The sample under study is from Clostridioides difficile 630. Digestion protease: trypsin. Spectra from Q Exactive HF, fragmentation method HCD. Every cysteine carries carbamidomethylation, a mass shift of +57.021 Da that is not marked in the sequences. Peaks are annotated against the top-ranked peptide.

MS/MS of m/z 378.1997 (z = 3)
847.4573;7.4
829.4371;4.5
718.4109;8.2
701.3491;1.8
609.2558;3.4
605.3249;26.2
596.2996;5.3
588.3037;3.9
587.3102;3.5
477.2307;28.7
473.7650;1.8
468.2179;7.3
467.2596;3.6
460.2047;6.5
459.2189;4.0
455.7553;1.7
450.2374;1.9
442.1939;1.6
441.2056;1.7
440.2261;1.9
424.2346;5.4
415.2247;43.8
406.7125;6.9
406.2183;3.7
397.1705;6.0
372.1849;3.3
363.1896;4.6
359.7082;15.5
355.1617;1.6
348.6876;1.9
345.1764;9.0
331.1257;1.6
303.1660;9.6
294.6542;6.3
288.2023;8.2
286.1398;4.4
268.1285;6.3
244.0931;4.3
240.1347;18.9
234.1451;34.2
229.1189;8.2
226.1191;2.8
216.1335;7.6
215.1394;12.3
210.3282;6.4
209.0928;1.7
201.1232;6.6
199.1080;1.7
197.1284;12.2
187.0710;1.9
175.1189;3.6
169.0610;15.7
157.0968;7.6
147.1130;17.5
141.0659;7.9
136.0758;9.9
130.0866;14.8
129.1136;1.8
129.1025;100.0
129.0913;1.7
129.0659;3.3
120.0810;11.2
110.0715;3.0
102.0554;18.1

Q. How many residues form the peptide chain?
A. Peptide length = 10 residues.

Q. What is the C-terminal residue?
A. It is lysine (K).

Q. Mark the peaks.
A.
102.06 → a1
129.10 → y1-H2O
130.09 → y1-NH3
147.11 → y1
157.10 → GV internal
169.06 → b2-H2O
187.07 → b2
201.12 → VE-CO internal
216.13 → y2-H2O
229.12 → VE internal
234.15 → y2
244.09 → NE internal
268.13 → b3-H2O
286.14 → b3
294.65 → y5-NH3 2+
303.17 → y5 2+
331.13 → NES internal
345.18 → y3-H2O
359.71 → y6 2+
363.19 → y3
397.17 → b4-H2O
415.22 → y7-H2O 2+
424.23 → y7 2+
459.22 → y4-H2O
460.20 → y4-NH3
473.77 → y8 2+
477.23 → y4
587.31 → y5-H2O
588.30 → y5-NH3
605.32 → y5
718.41 → y6
829.44 → y7-H2O
847.46 → y7

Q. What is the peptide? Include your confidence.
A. EGVEIKNESK
Probability correct: 0.99

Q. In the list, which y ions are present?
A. y1, y2, y3, y4, y5, y6, y7 and y8.

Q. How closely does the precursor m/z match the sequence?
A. The mass error is +0.1 ppm, as the calculated m/z is 378.1997.